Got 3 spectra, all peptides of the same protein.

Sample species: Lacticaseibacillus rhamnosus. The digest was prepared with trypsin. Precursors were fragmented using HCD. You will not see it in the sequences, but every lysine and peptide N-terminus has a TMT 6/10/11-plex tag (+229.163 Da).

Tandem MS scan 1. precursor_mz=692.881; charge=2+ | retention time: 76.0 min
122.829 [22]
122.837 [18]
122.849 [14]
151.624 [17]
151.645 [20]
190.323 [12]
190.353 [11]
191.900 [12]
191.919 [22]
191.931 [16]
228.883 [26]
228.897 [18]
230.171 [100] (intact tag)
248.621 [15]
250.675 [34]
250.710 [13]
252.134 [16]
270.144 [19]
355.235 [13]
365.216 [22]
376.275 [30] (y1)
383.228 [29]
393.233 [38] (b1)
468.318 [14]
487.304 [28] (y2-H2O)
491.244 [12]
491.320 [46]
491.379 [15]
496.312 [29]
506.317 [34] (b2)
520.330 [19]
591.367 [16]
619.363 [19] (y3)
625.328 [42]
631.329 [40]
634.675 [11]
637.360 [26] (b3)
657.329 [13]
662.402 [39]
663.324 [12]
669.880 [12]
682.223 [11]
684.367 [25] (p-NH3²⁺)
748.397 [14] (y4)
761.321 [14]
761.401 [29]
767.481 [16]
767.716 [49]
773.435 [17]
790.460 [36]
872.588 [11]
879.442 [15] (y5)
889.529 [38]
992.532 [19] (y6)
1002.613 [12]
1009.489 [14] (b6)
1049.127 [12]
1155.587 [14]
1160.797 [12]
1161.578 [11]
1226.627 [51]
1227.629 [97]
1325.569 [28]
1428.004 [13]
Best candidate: YLMENEK
Probability: 99%

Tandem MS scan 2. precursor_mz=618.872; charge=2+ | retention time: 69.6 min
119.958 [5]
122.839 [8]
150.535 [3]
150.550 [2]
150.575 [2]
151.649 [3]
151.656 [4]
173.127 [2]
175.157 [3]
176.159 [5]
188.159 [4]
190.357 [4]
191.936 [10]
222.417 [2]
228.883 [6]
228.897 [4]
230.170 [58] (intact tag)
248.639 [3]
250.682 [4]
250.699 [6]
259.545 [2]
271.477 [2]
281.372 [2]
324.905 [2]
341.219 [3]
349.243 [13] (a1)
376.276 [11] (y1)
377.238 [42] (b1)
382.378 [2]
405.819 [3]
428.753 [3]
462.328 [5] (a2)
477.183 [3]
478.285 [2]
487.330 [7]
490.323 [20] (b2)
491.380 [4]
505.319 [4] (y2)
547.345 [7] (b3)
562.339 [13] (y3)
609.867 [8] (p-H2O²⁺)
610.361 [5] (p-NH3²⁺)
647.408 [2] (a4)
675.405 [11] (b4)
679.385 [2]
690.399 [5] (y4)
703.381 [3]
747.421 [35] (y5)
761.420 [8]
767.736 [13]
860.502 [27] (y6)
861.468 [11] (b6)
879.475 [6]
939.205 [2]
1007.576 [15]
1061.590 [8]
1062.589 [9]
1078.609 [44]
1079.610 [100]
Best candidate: FIGQGEK
Probability: 99%

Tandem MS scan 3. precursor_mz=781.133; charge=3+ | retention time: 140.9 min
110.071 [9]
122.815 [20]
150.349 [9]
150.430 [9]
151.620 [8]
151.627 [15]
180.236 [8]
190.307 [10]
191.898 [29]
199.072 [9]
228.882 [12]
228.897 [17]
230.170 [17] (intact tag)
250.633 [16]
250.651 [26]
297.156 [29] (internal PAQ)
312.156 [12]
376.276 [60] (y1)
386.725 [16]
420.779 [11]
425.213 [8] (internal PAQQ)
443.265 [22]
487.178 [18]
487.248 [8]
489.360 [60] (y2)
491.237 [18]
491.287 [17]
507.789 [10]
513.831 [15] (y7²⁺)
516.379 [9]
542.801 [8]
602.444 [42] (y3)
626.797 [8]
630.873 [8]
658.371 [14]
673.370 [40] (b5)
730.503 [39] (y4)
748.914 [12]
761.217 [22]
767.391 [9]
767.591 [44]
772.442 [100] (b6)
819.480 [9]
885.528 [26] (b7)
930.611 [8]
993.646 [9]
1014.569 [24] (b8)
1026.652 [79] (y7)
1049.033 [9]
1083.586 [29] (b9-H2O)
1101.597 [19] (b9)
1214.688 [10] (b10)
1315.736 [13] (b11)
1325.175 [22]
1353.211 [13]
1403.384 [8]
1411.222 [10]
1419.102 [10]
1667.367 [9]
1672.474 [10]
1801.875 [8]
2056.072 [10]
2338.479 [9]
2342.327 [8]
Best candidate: AVGSEVLESLTPAQQIIK
Probability: 99%

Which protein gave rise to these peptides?
Signal recognition particle protein (ffh, A0AAP7FY27).

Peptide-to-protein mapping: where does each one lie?
AVGSEVLESLTPAQQIIK (60-77), YLMENEK (124-130), FIGQGEK (273-279).

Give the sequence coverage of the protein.
Covered residues: 32/478 (7%).